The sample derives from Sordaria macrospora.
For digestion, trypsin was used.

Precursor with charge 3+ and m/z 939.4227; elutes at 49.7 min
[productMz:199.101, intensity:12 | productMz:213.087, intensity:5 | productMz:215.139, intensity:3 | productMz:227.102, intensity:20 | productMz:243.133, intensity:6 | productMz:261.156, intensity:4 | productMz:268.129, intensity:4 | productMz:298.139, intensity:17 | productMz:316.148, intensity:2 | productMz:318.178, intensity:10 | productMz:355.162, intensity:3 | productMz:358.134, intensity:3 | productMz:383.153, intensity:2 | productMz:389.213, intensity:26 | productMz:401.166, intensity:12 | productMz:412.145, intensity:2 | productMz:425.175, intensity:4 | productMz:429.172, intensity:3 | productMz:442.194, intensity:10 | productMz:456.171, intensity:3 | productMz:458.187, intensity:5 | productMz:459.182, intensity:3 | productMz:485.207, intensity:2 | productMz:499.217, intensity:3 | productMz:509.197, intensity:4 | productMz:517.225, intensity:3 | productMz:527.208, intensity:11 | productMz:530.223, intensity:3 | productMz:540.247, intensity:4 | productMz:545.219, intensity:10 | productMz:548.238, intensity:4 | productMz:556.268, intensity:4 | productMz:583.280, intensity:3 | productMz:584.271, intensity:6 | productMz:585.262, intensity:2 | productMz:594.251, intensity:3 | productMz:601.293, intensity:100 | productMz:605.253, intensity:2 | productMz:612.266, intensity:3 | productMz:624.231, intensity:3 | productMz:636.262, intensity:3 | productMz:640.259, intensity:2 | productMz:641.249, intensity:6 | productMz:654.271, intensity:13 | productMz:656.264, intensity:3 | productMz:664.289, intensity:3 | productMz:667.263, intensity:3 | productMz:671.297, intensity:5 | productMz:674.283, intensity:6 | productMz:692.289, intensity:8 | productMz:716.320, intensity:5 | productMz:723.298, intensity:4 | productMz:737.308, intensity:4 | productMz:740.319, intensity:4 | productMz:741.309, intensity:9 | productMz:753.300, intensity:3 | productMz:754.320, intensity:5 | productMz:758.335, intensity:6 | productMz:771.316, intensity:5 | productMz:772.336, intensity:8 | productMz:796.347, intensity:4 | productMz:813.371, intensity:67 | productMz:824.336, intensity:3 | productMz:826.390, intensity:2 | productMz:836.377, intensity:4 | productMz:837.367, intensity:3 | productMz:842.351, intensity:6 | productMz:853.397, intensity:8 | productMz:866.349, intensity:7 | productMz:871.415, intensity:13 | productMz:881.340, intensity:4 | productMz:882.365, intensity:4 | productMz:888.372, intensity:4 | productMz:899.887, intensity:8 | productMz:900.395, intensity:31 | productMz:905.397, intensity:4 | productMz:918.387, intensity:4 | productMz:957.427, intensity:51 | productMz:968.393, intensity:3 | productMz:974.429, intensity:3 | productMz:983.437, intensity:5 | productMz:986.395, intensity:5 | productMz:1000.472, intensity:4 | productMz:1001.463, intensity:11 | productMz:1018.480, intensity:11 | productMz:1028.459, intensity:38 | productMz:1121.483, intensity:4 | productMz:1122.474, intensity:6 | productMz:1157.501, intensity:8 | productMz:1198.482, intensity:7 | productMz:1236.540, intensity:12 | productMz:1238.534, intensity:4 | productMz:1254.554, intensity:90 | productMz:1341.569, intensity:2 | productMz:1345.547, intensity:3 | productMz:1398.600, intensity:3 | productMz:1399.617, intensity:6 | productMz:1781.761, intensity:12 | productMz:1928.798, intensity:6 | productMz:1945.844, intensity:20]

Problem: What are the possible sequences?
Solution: IEANQDTVFPTSDGSPEAGSPDPDAGNK, 99%

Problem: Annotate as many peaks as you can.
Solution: 213.087 -> int PD | 215.139 -> a(2) | 227.102 -> int PE | 243.133 -> b(2) | 261.156 -> y(2) | 298.139 -> int PEA | 316.148 -> int DTV | 318.178 -> y(3) | 355.162 -> int PEAG | 358.134 -> int NQD | 389.213 -> y(4) | 401.166 -> int PTSD | 429.172 -> int ANQD | 442.194 -> y(9)-NH3++ | 458.187 -> int PTSDG | 459.182 -> int NQDT | 545.219 -> int PTSDGS | 556.268 -> b(5) | 583.280 -> y(6)-H2O | 584.271 -> y(6)-NH3 | 601.293 -> y(6) | 654.271 -> b(6)-NH3 | 671.297 -> b(6) | 716.320 -> y(7) | 772.336 -> b(7) | 796.347 -> y(8)-NH3 | 813.371 -> y(8) | 842.351 -> y(18)-H2O++ | 853.397 -> b(8)-H2O | 871.415 -> b(8) | 899.887 -> y(19)++ | 900.395 -> y(9) | 957.427 -> y(10) | 1000.472 -> b(9)-H2O | 1001.463 -> b(9)-NH3 | 1018.480 -> b(9) | 1028.459 -> y(11) | 1122.474 -> y(23)-NH3++ | 1157.501 -> y(12) | 1236.540 -> y(13)-H2O | 1254.554 -> y(13) | 1398.600 -> y(15) | 1781.761 -> y(19)-NH3 | 1928.798 -> y(20)-NH3 | 1945.844 -> y(20)